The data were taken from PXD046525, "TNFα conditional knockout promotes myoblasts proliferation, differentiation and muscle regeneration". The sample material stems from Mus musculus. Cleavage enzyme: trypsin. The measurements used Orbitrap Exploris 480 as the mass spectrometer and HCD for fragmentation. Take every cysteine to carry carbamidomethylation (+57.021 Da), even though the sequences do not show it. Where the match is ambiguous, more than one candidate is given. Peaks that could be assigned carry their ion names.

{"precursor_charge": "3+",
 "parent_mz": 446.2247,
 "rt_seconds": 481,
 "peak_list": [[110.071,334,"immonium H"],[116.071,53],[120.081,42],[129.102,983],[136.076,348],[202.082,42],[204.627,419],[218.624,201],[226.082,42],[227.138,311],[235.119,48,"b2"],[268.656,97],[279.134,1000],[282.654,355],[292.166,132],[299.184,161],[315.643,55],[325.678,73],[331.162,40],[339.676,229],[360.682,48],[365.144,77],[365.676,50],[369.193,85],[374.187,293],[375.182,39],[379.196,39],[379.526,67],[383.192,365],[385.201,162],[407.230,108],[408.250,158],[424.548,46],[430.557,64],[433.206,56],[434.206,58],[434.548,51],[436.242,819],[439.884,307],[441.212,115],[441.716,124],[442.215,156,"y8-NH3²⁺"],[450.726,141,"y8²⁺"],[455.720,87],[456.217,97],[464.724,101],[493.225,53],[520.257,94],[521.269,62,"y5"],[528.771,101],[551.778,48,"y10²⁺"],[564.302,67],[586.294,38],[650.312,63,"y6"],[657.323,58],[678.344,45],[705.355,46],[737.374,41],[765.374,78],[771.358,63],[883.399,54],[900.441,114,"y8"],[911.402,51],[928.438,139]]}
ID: PHTTLHETASSR [0.25]
Measured neutral mass: 1335.652 Da